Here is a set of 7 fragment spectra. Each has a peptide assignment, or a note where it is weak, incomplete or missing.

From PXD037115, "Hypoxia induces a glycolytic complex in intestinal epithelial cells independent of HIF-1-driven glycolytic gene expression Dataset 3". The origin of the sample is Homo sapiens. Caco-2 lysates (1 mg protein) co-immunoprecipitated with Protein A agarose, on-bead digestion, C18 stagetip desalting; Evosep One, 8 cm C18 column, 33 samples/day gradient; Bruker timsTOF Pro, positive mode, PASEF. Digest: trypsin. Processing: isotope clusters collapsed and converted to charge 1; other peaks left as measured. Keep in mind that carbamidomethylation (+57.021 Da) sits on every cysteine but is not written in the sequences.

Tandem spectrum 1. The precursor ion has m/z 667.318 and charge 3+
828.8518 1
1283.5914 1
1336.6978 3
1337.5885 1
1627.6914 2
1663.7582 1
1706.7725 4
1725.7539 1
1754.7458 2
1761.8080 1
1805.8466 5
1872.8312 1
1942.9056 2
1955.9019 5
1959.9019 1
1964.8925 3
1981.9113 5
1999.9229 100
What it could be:
1) GHVFEESQVAGTPMFVVK + a calcium ion in place of two protons (+37.947 Da) (site open), 40%
2) something unlisted, 60%
Fragment ions: 1999.9229 -> prec | 1805.8466 -> y16 | 1706.7725 -> y15 | 1942.9056 -> y17 | 1754.7458 -> b16

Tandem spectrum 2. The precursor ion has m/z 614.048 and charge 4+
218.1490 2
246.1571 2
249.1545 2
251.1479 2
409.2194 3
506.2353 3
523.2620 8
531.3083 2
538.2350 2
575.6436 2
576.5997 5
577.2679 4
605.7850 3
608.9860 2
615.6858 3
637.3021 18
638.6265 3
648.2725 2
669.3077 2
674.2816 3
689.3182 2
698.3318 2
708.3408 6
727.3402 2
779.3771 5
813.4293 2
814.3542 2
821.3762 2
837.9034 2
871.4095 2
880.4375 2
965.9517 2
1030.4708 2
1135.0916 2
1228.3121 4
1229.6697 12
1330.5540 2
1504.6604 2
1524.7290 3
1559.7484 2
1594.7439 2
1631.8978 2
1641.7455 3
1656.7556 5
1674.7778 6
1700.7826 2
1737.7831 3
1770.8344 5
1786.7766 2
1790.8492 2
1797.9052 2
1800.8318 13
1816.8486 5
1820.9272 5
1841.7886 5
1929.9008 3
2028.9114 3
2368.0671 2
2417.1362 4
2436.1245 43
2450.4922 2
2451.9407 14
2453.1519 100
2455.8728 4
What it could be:
1) QLFHPEQLITGKEDAANNYAR with a potassium ion in place of a proton (+37.956 Da) (unlocalised), 40%
2) something unlisted, 60%
Fragment ions: 2453.1519 -> prec | 637.3021 -> y5 | 523.2620 -> y4 | 708.3408 -> y6 | 1674.7778 -> b14 | 779.3771 -> y7 | 1816.8486 -> b16 | 1656.7556 -> b14-H2O | 409.2194 -> y3 | 674.2816 -> y12++ | 506.2353 -> y4-NH3 | 880.4375 -> b7 | 837.9034 -> b14++ | 965.9517 -> b17++ | 1330.5540 -> y12-NH3 | 1559.7484 -> b13 | 246.1571 -> y2

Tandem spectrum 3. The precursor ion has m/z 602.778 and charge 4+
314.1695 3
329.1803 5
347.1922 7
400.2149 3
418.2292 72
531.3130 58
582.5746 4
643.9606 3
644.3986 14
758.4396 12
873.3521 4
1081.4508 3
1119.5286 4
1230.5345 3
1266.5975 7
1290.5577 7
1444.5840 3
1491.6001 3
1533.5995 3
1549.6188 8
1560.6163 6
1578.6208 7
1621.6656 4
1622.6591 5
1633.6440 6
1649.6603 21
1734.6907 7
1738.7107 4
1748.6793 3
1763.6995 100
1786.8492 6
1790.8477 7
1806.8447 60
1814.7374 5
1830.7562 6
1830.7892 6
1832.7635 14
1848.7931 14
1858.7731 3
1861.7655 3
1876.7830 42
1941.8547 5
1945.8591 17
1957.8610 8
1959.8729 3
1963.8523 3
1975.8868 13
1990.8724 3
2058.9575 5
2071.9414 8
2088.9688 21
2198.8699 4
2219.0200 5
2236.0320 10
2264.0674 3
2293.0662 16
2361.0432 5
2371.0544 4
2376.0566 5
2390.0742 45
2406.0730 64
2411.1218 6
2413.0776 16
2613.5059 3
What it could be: unidentified

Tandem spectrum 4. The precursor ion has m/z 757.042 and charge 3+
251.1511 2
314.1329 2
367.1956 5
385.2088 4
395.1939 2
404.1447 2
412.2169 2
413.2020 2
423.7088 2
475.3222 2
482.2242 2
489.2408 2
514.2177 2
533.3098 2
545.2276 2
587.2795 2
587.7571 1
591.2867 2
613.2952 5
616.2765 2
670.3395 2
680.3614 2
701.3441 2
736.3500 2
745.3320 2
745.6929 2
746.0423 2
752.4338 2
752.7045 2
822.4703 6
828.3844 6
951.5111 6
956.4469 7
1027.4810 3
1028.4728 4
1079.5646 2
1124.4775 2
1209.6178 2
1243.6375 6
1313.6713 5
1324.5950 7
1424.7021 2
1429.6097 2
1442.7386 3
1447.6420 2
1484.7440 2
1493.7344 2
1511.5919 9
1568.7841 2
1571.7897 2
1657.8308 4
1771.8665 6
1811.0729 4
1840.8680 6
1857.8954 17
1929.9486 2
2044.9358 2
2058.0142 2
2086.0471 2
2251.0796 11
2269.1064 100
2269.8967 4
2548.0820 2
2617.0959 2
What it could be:
1) QT(-h2o)TVSNSQQAYQEAFEISKK, 20%
2) QTT(-h2o)VSNSQQAYQEAFEISKK, 10%
3) QTTVS(-h2o)NSQQAYQEAFEISKK, 5%
4) something unlisted, 65%
The peaks do not settle the modification site.
Fragment ions for the first candidate: 2269.1064 -> prec | 1857.8954 -> y16 | 956.4469 -> b9 | 1840.8680 -> y16-NH3 | 828.3844 -> b8 | 951.5111 -> y8 | 822.4703 -> y7 | 613.2952 -> b6 | 1313.6713 -> y11 | 1027.4810 -> b10 | 1079.5646 -> y9 | 475.3222 -> y4 | 1447.6420 -> b13 | 395.1939 -> b4-NH3 | 412.2169 -> b4 | 482.2242 -> b5-NH3 | 1424.7021 -> y12-NH3 | 2058.0142 -> y18

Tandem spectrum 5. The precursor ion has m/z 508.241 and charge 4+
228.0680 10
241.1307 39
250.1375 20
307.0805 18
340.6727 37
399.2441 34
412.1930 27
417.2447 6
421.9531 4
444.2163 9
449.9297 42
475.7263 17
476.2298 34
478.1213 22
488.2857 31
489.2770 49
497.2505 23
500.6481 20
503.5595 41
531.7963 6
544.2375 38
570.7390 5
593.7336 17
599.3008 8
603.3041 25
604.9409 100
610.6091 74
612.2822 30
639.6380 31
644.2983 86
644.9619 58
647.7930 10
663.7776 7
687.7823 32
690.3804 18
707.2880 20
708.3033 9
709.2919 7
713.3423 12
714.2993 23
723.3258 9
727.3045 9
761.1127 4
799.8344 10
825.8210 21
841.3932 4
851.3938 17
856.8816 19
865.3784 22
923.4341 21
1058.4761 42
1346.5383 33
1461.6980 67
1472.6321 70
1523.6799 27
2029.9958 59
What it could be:
1) VTQDELKEVFEDAAEIR + a calcium ion in place of two protons (+37.947 Da) (site open), 40%
2) something unlisted, 60%
Fragment ions: 644.2983 -> y16+++ | 610.6091 -> y15+++ | 544.2375 -> y9++ | 399.2441 -> y3-H2O | 488.2857 -> y4 | 851.3938 -> y14++ | 444.2163 -> b4 | 727.3045 -> b12-H2O++ | 417.2447 -> y3

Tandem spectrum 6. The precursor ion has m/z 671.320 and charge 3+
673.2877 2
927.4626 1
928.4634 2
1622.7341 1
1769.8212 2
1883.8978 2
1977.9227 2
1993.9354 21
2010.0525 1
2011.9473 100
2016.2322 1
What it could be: no reliable match

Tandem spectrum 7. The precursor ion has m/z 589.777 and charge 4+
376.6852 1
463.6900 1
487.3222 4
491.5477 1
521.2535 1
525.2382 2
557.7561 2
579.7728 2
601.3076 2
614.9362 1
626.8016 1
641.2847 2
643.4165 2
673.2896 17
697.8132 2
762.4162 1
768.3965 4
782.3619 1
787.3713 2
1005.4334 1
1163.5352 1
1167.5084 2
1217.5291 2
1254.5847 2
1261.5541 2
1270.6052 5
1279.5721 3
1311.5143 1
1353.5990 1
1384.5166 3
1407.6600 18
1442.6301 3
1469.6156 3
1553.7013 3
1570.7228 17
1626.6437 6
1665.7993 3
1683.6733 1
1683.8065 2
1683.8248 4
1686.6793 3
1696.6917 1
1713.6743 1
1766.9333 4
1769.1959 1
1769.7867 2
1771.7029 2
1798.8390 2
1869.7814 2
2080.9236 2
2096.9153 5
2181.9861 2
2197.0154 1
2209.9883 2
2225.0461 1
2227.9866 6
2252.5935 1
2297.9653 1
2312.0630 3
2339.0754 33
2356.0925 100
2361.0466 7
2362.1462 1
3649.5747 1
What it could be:
1) TREGNDLYHEMIESGVINLK + a calcium ion in place of two protons (+37.947 Da) (site open), 90%
Fragment ions: 2356.0925 -> prec | 1407.6600 -> y12 | 1570.7228 -> y13 | 673.2896 -> b6 | 1626.6437 -> b13 | 1270.6052 -> y11 | 2096.9153 -> b18 | 487.3222 -> y4 | 1553.7013 -> y13-NH3 | 1384.5166 -> b11 | 1665.7993 -> y14-H2O | 2181.9861 -> a19 | 1869.7814 -> b16 | 1798.8390 -> y15 | 2080.9236 -> y18-H2O | 2209.9883 -> b19 | 1683.8065 -> y14 | 643.4165 -> y6 | 1713.6743 -> b14 | 626.8016 -> y11-H2O++